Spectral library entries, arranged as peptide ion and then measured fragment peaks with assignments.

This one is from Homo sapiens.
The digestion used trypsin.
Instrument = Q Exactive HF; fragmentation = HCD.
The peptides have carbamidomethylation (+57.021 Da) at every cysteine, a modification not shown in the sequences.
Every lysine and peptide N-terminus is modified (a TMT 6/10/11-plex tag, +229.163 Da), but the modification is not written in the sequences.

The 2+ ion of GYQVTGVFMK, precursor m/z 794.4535
110.072 / 0.25
120.081 / 0.08 imm. F
136.076 / 0.10 imm. Y
155.126 / 0.04
159.092 / 0.04
169.134 / 0.03
173.150 / 0.07
175.119 / 0.06
176.160 / 0.04
176.166 / 0.03
183.149 / 0.03
186.153 / 0.09
188.160 / 0.07
188.166 / 0.03
197.128 / 0.03
208.138 / 0.07
208.145 / 0.08
229.167 / 0.03
230.170 / 1.00 tag ion
230.177 / 0.24
248.181 / 0.03
259.197 / 0.03 a1
287.192 / 0.08 b1
301.250 / 0.04
313.243 / 0.04
314.134 / 0.02
331.218 / 0.04
376.276 / 0.33 y1
384.296 / 0.07
386.260 / 0.04
399.224 / 0.07
409.208 / 0.03
422.260 / 0.09 a2
427.219 / 0.07
450.255 / 0.10 b2
467.282 / 0.03
472.340 / 0.03
489.360 / 0.03
498.257 / 0.06
507.317 / 0.07 y2
550.318 / 0.06 a3
578.314 / 0.18 b3
586.413 / 0.25
649.388 / 0.05 a4
654.385 / 0.09 y3
656.383 / 0.03
677.382 / 0.09 b4
778.429 / 0.05 b5
810.474 / 0.04 y5
833.508 / 0.05
835.451 / 0.13 b6
906.525 / 0.04 a7
911.522 / 0.06 y6
934.517 / 0.06 b7
943.669 / 0.03
974.596 / 0.04
1002.580 / 0.12
1010.589 / 0.03 y7
1081.587 / 0.04 b8
1429.767 / 0.03
1430.767 / 0.04
1430.861 / 0.03
1433.775 / 0.04
1433.870 / 0.05
How sure: 99%

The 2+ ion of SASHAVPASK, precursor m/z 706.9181
110.072 / 0.11 imm. H
118.278 / 0.02
133.029 / 0.02
155.126 / 0.02
159.133 / 0.02
169.097 / 0.02 int PA
173.150 / 0.04
175.156 / 0.03
176.160 / 0.03
186.153 / 0.04
188.160 / 0.06
209.103 / 0.05 int HA
225.098 / 0.03 int SH
229.167 / 0.02
230.170 / 0.37 tag ion
230.176 / 0.04
278.124 / 0.02 int ASH-H2O
289.207 / 0.05 a1
290.161 / 0.03
296.135 / 0.07 int ASH
304.368 / 0.03
306.668 / 0.02
308.172 / 0.02 int HAV
317.202 / 0.14 b1
317.317 / 0.02
360.244 / 0.06 a2
367.172 / 0.03 int ASHA
367.236 / 0.02
376.276 / 0.12 y1
388.240 / 0.16 b2
447.276 / 0.07 a3
457.261 / 0.04 b3-H2O
463.308 / 0.15 y2
466.300 / 0.02
474.273 / 0.03
475.271 / 0.29 b3
476.281 / 0.03
534.345 / 0.05 y3
584.336 / 0.15 a4
594.320 / 0.09 b4-H2O
603.361 / 0.02
612.331 / 0.45 b4
613.386 / 0.04 y4-H2O
630.396 / 0.03
631.398 / 1.00 y4
653.357 / 0.02
655.373 / 0.14 a5
665.358 / 0.05 b5-H2O
675.368 / 0.03
683.367 / 0.58 b5
691.909 / 0.02
730.466 / 0.16 y5
732.405 / 0.02
754.442 / 0.09 a6
764.425 / 0.02 b6-H2O
782.436 / 0.18 b6
801.503 / 0.07 y6
816.927 / 0.02
938.563 / 0.04 y7
1025.595 / 0.03 y8
1233.990 / 0.02
1254.699 / 0.05
1257.708 / 0.04
1258.708 / 0.05
How sure: 99%